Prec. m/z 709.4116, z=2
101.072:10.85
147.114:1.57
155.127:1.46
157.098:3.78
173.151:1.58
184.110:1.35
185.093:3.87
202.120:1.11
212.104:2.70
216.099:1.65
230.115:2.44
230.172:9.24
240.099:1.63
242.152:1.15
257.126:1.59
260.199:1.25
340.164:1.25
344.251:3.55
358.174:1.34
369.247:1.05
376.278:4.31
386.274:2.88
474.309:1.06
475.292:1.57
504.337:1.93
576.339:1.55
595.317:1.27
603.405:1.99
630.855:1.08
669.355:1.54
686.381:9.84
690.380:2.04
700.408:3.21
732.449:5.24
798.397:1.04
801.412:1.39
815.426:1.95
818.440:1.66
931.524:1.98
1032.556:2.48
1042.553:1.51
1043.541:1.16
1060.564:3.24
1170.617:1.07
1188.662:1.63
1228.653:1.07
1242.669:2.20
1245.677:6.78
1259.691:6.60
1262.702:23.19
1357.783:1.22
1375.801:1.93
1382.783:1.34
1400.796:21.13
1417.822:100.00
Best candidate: [TMT6plex]-RGQDEVQK[TMT6plex]
Certainty: good, 90%
Runners-up: -
Elemental formula: C54[13C]8H106N16[15N]2O19
Backbone bonds with an ion: 5 of 7
From protein: Ribosome-recycling factor (frr, Q0KA19)
Position in protein: 156-163
Taxon: Cupriavidus necator
Observed mass: 1416.809 Da
Residues whose order the peaks leave open: G2-D4
Peak assignments:
y1 +K[TMT6plex]: 376.28
y2 +Q: 504.34
y3 +V: 603.41
y4 +E: 732.45
y7 +GQD: 1032.56
b1 +[TMT6plex]-R: 386.27
b4 +GQD: 686.38
b5 +E: 815.43
b7 +VQ: 1042.55
b4-NH3: 669.36
b5-NH3: 798.40
prec-H2O 2+: 700.41
prec: 1417.82
Q immonium: 101.07
tag ion: 230.17

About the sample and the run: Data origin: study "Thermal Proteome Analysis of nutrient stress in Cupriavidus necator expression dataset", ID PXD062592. Organism(s): Cupriavidus necator H16. Conditions of this sample: strain: H16; material: cells. Digestion was done with trypsin. MS/MS acquired on Q Exactive. Fragment m/z values are singly charged equivalents where a charge could be assigned, and as recorded otherwise.